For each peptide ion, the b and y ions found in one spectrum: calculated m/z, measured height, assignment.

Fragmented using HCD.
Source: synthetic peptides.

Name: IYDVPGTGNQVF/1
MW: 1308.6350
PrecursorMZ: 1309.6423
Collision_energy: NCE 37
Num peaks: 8
166.086 76 y1
265.155 19 y2
277.155 302 b2
392.182 999 b3
393.213 19 y3
564.278 31 y5
819.400 338 y8
917.436 14 b9

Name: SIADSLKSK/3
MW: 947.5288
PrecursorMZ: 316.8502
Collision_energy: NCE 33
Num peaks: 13
147.113 608 y1
201.123 248 b2
234.145 904 y2
238.166 24 y4^2
281.682 296 y5^2
339.195 237 y6^2
362.240 983 y3
374.714 133 y7^2
387.187 45 b4
475.324 405 y4
562.356 999 y5
677.383 719 y6
748.420 144 y7

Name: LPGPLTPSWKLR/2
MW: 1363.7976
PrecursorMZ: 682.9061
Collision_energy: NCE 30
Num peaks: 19
175.119 50 y1
211.144 177 b2
268.166 49 b3
288.203 13 y2
365.218 66 b4
393.735 8 y6^2
416.298 12 y3
444.259 37 y7^2
478.302 25 b5
549.327 268 y9^2
577.838 322 y10^2
579.350 13 b6
626.364 999 y11^2
786.462 606 y6
887.510 209 y7
1000.594 69 y8
1097.647 102 y9
1154.668 400 y10
1251.721 45 y11

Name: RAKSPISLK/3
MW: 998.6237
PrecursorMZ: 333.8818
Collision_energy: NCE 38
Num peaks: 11
147.113 999 y1
222.140 184 b4^2
228.146 451 b2
260.197 318 y2
270.666 158 b5^2
279.186 95 y5^2
347.229 568 y3
356.240 613 b3
443.272 196 b4
460.313 157 y4
557.366 52 y5

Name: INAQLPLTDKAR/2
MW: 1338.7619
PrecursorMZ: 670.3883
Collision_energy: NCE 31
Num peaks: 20
175.119 25 y1
228.134 176 b2
246.156 11 y2
299.171 115 b3
374.251 60 y3
400.735 58 y7^2
427.230 202 b4
457.277 26 y8^2
489.278 11 y4
521.306 20 y9^2
540.314 61 b5
556.825 88 y10^2
590.326 26 y5
613.846 84 y11^2
703.410 28 y6
800.462 999 y7
913.547 225 y8
1041.605 95 y9
1112.642 120 y10
1226.685 12 y11

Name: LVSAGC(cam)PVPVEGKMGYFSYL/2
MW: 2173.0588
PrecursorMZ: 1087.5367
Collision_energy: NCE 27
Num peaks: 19
213.160 41 b2
295.165 107 y2
300.192 38 b3
371.229 39 b4
428.250 39 b5
529.266 53 y4
588.281 300 b6
685.334 127 b7
695.839 79 y12^2
784.402 513 b8
873.915 76 y15^2
902.426 42 y16^2
980.523 97 b10
981.460 92 y18^2
1021.989 32 b19^2
1065.507 205 y9
1194.550 178 y10
1390.671 999 y12
1586.792 383 y14

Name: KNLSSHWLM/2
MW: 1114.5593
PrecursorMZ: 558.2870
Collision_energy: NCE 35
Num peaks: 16
150.058 300 y1
243.145 73 b2
263.142 273 y2
334.180 199 b6^2
356.229 50 b3
427.219 483 b7^2
443.261 30 b4
449.222 41 y3
483.761 221 b8^2
586.281 73 y4
667.352 999 b6
760.345 44 y6
853.432 169 b7
873.429 66 y7
966.516 32 b8
987.472 100 y8

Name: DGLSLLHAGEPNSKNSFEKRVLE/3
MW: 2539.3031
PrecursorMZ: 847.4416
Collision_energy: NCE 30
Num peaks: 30
148.060 247 y1
173.056 51 b2
261.145 132 y2
286.140 109 b3
373.172 167 b4
486.256 188 b5
516.314 71 y4
561.301 112 y9^2
599.340 117 b6
625.349 135 y10^2
644.409 247 y5
668.865 121 y11^2
725.886 63 y12^2
736.399 284 b7
767.386 97 b15^2
773.452 254 y6
774.412 755 y13^2
807.436 180 b8
838.934 172 y14^2
867.444 375 y15^2
902.963 622 y16^2
920.520 144 y7
971.492 999 y17^2
993.500 227 b10
1007.552 225 y8
1028.035 401 y18^2
1084.577 107 y19^2
1121.595 408 y9
1128.093 112 y20^2
1204.596 66 b12

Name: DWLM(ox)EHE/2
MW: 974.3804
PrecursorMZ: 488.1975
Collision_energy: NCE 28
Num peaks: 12
148.060 23 y1
285.119 141 y2
302.114 483 b2
337.644 52 y5^2
414.162 110 y3
414.671 7 b6^2
415.198 37 b3
430.684 67 y6^2
561.197 378 y4
674.281 999 y5
828.334 4 b6
860.361 5 y6

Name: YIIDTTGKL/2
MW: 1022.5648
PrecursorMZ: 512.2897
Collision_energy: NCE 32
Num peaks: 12
132.102 18 y1
260.197 157 y2
277.155 412 b2
317.218 210 y3
390.239 8 b3
418.266 162 y4
505.266 7 b4
519.314 271 y5
634.341 400 y6
747.425 999 y7
764.383 7 b7
860.509 112 y8

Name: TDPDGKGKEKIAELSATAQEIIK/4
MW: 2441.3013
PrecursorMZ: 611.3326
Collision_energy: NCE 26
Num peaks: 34
147.113 226 y1
217.082 849 b2
260.197 144 y2
315.695 33 y5^2
351.213 84 y6^2
373.281 50 y3
401.737 277 y7^2
414.223 13 b12^3
437.256 70 y8^2
494.931 14 b14^3
502.324 115 y4
523.942 48 b15^3
547.621 103 b16^3
581.304 105 b17^3
601.835 21 y11^2
620.830 45 b12^2
630.382 470 y5
647.669 21 b19^3
672.056 51 y19^3
685.352 87 b13^2
690.683 47 b20^3
701.419 572 y6
710.399 48 y20^3
741.894 207 b14^2
742.750 999 y21^3
781.092 41 y22^3
785.410 274 b15^2
802.467 603 y7
820.928 307 b16^2
871.452 91 b17^2
873.504 198 y8
906.971 27 b18^2
960.536 112 y9
1035.521 48 b20^2

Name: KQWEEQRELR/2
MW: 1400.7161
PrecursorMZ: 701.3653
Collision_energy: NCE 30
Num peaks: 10
175.119 419 y1
257.161 59 b2
288.203 999 y2
417.246 77 y3
573.289 164 y8^2
637.318 262 y9^2
830.448 115 y6
1114.528 589 b8
1145.570 76 y8
1227.612 149 b9